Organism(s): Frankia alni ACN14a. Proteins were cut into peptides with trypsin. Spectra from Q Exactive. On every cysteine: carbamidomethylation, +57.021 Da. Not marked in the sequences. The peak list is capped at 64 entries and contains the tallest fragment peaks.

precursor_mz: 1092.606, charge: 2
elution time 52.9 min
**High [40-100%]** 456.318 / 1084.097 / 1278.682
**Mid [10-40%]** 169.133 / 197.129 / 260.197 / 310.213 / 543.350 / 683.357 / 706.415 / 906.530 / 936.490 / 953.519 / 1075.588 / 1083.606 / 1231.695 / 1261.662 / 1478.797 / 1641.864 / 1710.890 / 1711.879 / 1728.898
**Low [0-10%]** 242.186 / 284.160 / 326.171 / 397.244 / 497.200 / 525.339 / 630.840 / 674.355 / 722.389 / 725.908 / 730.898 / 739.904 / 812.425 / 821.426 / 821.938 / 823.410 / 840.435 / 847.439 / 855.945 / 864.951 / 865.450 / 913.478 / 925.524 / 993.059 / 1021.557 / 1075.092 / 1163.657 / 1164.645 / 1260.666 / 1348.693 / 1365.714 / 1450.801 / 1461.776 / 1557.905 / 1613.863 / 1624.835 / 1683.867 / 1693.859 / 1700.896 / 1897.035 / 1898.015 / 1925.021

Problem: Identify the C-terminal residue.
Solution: Lysine (K).

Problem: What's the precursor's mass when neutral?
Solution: 2183.197 Da [(m/z − 1.00728) × 2].

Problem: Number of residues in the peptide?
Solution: Residues: 20.

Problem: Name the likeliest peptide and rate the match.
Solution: QAGQEIGRIPIDSIYSPVLK
Estimated confidence: 99%

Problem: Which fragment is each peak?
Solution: 1084.097 [precursor-NH3²⁺]; 456.318 [y4]; 1278.682 [b12]; 260.197 [y2]; 1083.606 [precursor-H2O²⁺]; 906.530 [y8]; 543.350 [y5]; 1728.898 [b16]; 953.519 [b9]; 1711.879 [b16-NH3]; 1641.864 [b15]; 197.129 [internal PV]; 1231.695 [y11]; 1478.797 [b14]; 706.415 [y6]; 1710.890 [b16-H2O]; 683.357 [b13²⁺]; 310.213 [internal PVL]; 936.490 [b9-NH3]; 169.133 [internal PV-CO]; 1261.662 [b12-NH3]; 674.355 [b13-H2O²⁺]; 284.160 [internal SPV]; 855.945 [b16-H2O²⁺]; 840.435 [b8]; 730.898 [b14-H2O²⁺]; 925.524 [a9]; 1613.863 [a15]; 1450.801 [a14]; 865.450 [b16²⁺+i]; 1624.835 [b15-NH3]; 1700.896 [a16]; 1461.776 [b14-NH3]; 1925.021 [b18]; 1163.657 [b11]; 497.200 [b5-NH3]; 326.171 [internal PID]; 242.186 [y2-H2O]; 1365.714 [b13]; 864.951 [b16²⁺]; 1557.905 [y14]; 823.410 [b8-NH3]; 1260.666 [b12-H2O]; 397.244 [internal SPVL]; 1348.693 [b13-NH3]; 993.059 [y18²⁺]; 1021.557 [y9]; 913.478 [b17²⁺]; 812.425 [b15-H2O²⁺]; 739.904 [b14²⁺]; 525.339 [y5-H2O]; 630.840 [b12-H2O²⁺]

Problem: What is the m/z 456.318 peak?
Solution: At m/z 456.318 the ion is y4, which denotes the last 4 residues (PVLK), charge 1+.

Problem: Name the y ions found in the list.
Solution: y2, y4, y5, y6, y8, y9, y11, y14 and y18.

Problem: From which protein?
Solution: DNA-directed RNA polymerase subunit alpha (rpoA, Q0RRP3), residues 154 to 173.

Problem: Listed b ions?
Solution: b8, b9, b11, b12, b13, b14, b15, b16, b17 and b18.